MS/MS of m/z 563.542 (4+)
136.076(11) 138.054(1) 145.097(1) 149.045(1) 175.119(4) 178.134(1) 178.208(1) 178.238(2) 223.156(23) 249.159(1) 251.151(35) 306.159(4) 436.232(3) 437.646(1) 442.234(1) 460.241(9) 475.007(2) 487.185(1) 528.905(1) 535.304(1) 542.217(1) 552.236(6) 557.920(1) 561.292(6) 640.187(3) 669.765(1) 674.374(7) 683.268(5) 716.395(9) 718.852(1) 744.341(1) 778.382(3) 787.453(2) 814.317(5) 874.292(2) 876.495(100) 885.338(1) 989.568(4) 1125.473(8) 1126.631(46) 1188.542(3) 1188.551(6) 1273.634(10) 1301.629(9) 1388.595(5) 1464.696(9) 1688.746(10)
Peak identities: 136.076: Y immonium; 442.234: y4-18; 460.241: y4; 561.292: y5; 674.374: y6; 787.453: y7; 1188.551: b10; 1273.634: a11; 1301.629: b11; 1464.696: b12
Proposed peptide: KREPLC[+57.0215]TMDGIYLITPSEK [0.90]
Modified residues: carbamidomethylation on C6; Backbone bonds with an ion: 6 of 18; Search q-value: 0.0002; Neutral mass: 2250.139 Da; Order not fixed by the main ion series: K1-G10, P16-K19

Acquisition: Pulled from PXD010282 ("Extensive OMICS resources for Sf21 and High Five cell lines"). Organisms in this study: Spodoptera frugiperda and Trichoplusia ni. Sample conditions: strain: High Five; material: cells; extract: tryptic peptides, high pH reversed-phase prefractionated; method: MaxQuant Andromeda peak list, HCD FTMS. Proteolysis was carried out with trypsin. Fragment peaks have been charge-reduced to 1+ wherever their charge could be determined.